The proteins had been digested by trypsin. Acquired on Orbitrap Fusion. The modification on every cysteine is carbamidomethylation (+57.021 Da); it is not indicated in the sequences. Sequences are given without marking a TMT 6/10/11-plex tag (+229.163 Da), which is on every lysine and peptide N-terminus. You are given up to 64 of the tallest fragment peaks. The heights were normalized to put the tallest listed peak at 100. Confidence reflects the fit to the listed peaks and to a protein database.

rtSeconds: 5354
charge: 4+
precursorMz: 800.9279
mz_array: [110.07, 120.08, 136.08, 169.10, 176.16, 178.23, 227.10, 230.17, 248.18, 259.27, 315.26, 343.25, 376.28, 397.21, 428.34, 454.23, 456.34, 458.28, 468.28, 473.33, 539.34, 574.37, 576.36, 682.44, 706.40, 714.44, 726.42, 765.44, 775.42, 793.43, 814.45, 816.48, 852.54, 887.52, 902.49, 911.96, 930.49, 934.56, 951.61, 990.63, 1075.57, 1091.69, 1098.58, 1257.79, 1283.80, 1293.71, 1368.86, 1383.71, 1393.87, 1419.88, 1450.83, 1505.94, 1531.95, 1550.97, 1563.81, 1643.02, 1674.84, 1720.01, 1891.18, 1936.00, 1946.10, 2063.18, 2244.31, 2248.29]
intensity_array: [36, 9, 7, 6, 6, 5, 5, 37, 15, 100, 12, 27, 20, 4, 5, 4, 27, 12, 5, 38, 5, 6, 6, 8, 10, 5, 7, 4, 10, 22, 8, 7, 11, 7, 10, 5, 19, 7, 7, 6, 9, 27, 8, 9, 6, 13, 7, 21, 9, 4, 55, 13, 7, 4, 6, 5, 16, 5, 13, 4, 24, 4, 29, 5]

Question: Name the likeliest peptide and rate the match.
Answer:
  LDFTSHPALGDYQFLHEIAGNATPK - confident, 99%

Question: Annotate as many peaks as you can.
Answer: 473.33 is y2 | 230.17 is cleaved tag | 110.07 is immonium H | 343.25 is b1 | 793.43 is b5 | 1383.71 is b11 | 376.28 is y1 | 930.49 is b6 | 1674.84 is b13 | 458.28 is b2 | 315.26 is a1 | 902.49 is a6 | 706.40 is b4 | 775.42 is b5-H2O | 120.08 is immonium F | 1098.58 is b8 | 887.52 is y7 | 816.48 is y6 | 136.08 is immonium Y | 574.37 is y3 | 454.23 is internal-PALGD | 765.44 is a5

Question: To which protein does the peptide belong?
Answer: Uncharacterized protein YxjH (yxjH, P42319), residues 122 to 146.

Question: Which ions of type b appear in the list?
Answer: b1, b2, b4, b5, b6, b8, b11 and b13.